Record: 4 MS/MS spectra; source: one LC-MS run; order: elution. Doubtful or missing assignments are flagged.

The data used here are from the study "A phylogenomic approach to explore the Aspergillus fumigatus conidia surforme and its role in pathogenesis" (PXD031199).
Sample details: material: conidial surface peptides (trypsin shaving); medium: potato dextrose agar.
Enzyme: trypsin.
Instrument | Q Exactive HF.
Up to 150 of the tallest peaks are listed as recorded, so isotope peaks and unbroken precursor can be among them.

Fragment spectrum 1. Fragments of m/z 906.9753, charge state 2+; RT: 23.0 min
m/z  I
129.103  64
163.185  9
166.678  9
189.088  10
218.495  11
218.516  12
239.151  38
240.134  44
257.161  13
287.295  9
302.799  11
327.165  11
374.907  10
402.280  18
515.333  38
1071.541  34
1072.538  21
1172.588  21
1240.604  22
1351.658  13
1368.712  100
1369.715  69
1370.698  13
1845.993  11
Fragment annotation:
402.280 → y3 +VRK
1071.541 → y9
1172.588 → y10 +T
1368.712 → y12 +PV
189.088 → b2 +TS
129.103 → y1-H2O
1072.538 → y9 M+1
1369.715 → y12 M+1
Sequence: TSQKPVTPEQGEEVRK (confidence 90%)
Chemical formula: C76H129N23O28
Precursor error: -0.9 ppm
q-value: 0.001
Residues the ladder does not order: T1-S2, Q3-K4, P5-V6, P8-E13, V14-K16

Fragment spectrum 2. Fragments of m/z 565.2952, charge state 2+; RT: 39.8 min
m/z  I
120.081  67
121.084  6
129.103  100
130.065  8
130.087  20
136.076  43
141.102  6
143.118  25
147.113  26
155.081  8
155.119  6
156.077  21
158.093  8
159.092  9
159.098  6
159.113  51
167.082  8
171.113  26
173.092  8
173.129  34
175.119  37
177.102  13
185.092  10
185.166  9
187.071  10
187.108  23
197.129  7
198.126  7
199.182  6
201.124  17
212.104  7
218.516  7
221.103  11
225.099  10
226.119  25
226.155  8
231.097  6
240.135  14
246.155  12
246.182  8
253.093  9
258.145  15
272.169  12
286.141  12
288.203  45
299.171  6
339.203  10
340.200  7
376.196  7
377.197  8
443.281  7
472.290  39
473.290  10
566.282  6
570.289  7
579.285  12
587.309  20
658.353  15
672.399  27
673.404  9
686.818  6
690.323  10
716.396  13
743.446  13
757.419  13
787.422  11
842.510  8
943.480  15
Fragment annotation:
175.119 → y1 +R
288.203 → y2 +L
587.309 → y5 +PSD
658.353 → y6 +A
757.419 → y7 +V
943.480 → y9 +AD
187.108 → b2 +SV
258.145 → b3 +A
158.093 → y1-NH3
570.289 → y5-NH3
240.135 → b3-H2O
159.113 → a2
286.141 → VAD internal
Sequence: SVADVAPSDLR (confidence 50%) or SVADVAPSDIR (confidence 50%)
I/L variants: identical fragment masses.

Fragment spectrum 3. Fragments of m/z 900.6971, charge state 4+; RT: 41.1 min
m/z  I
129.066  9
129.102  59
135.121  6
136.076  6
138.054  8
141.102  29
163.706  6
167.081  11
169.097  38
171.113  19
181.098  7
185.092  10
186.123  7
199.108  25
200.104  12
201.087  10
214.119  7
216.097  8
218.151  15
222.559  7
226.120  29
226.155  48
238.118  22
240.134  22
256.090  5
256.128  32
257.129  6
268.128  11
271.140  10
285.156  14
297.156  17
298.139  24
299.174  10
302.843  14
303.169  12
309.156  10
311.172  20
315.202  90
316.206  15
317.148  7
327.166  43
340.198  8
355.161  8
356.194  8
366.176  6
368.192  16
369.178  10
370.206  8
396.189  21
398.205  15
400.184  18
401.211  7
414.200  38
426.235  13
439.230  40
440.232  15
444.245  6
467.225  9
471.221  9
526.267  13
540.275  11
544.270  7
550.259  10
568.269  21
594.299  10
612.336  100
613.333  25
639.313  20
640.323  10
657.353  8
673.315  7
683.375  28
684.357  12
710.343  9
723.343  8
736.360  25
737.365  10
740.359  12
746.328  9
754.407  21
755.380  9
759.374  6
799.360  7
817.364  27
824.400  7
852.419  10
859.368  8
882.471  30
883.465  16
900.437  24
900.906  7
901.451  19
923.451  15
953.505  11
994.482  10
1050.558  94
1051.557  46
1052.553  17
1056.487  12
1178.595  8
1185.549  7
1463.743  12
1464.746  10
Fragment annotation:
218.151 → y2 +KA
315.202 → y3 +P
444.245 → y4 +E
612.336 → y6 +PA
683.375 → y7 +A
754.407 → y8 +A
882.471 → y10 +GA
953.505 → y11 +A
1050.558 → y12 +P
1178.595 → y13 +Q
1463.743 → y16 +PTS
401.211 → b4
746.328 → b7 +TED
817.364 → b8 +A
1056.487 → b11 +PAA
426.235 → y4-H2O
759.374 → y17-NH3^2
256.128 → b3-NH3
799.360 → b8-H2O
400.184 → b8-H2O^2
200.104 → AAG internal
214.119 → AAA internal
226.120 → PAG internal
240.134 → APA internal
271.140 → AAAG internal
285.156 → ANV internal
297.156 → QPA internal
298.139 → PAE internal
311.172 → APAA internal
327.166 → APSA internal
355.161 → DAPA internal
356.194 → AANV internal
368.192 → PAAAG internal
369.178 → APAE internal
414.200 → PTSQ internal
439.230 → PAAAGA internal
257.129 → b3-NH3 M+1
316.206 → y3 M+1
440.232 → PAAAGA internal M+1
1051.557 → y12 M+1
1052.553 → y12 M+2
1464.746 → y16 M+1
Sequence: SGKQTEDAPAAAGAEAANVAPSAAPTSQPAGAAAPAEPKA (confidence 90%)
Chemical formula: C151H243N45O57
Precursor error: +2.6 ppm
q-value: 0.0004
Residues the ladder does not order: S1-Q4, T5-D7, P9-A11, A12-A24, P25-S27, G31-A32, P35-A36, K39-A40

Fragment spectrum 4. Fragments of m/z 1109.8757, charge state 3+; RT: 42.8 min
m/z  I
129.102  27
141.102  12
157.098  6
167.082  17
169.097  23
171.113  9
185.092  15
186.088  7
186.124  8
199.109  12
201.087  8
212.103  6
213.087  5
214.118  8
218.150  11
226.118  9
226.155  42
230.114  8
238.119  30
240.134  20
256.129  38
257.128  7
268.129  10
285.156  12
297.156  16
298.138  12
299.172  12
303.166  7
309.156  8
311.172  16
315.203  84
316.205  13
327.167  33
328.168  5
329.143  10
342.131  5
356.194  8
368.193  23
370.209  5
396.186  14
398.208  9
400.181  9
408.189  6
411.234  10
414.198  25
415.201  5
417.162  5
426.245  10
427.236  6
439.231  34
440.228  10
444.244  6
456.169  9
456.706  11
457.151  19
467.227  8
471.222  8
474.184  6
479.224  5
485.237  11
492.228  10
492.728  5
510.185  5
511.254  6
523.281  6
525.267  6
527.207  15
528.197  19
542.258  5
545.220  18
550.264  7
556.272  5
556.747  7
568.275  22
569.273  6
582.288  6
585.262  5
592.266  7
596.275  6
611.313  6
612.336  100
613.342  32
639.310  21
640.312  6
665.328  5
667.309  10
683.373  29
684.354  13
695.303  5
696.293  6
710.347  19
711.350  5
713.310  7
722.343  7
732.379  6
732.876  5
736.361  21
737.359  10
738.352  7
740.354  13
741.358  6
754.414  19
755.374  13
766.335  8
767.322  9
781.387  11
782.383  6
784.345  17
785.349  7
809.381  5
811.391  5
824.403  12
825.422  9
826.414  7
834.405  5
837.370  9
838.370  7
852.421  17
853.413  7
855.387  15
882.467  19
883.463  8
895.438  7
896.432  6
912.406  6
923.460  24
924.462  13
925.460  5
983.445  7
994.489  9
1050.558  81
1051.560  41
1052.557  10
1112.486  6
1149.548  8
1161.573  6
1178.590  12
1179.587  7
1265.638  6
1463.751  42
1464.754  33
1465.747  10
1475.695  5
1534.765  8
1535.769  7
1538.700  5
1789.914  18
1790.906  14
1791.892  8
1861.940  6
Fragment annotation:
218.150 → y2 +KA
315.203 → y3 +P
444.244 → y4 +E
612.336 → y6 +PA
683.373 → y7 +A
754.414 → y8 +A
882.467 → y10 +GA
1050.558 → y12 +PA
1265.638 → y14 +SQ
1463.751 → y16 +PT
732.379 → y16^2
1789.914 → y20
230.114 → b2 +QT
474.184 → b4 +ED
545.220 → b5 +A
713.310 → b7 +PA
784.345 → b8 +A
855.387 → b9 +A
912.406 → b10 +G
983.445 → b11 +A
1112.486 → b12 +E
1538.700 → b17
212.103 → b2-H2O
213.087 → b2-NH3
342.131 → b3-NH3
456.169 → b4-H2O
527.207 → b5-H2O
528.197 → b5-NH3
695.303 → b7-H2O
766.335 → b8-H2O
767.322 → b8-NH3
837.370 → b9-H2O
214.118 → AAA internal
226.118 → PAG internal
238.119 → APS-H2O internal
240.134 → APA internal
256.129 → APS internal
285.156 → ANV internal
297.156 → QPA internal
298.138 → PAE internal
311.172 → APAA internal
327.167 → APSA internal
329.143 → AGAE internal
356.194 → AANV internal
368.193 → PAAAG internal
414.198 → PTSQ internal
417.162 → TEDA internal
439.231 → PAAAGA internal
511.254 → PTSQP internal
525.267 → PSAAPT internal
582.288 → PTSQPA internal
316.205 → y3 M+1
328.168 → APSA internal M+1
415.201 → PTSQ internal M+1
613.342 → y6 M+1
732.876 → y16^2 M+1
785.349 → b8 M+1
838.370 → b9-H2O M+1
883.463 → y10 M+1
1051.560 → y12 M+1
1052.557 → y12 M+2
1464.754 → y16 M+1
1465.747 → y16 M+2
1790.906 → y20 M+1
Sequence: QTEDAPAAAGAEAANVAPSAAPTSQPAGAAAPAEPKA (confidence 99%)
Chemical formula: C140H223N41O53
Precursor error: +1.1 ppm
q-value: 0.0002
Residues the ladder does not order: Q1-T2, E3-D4, P6-A7, A13-A17, P18-A21, P22-T23, S24-Q25, P26-A27, G28-A29, P32-A33, K36-A37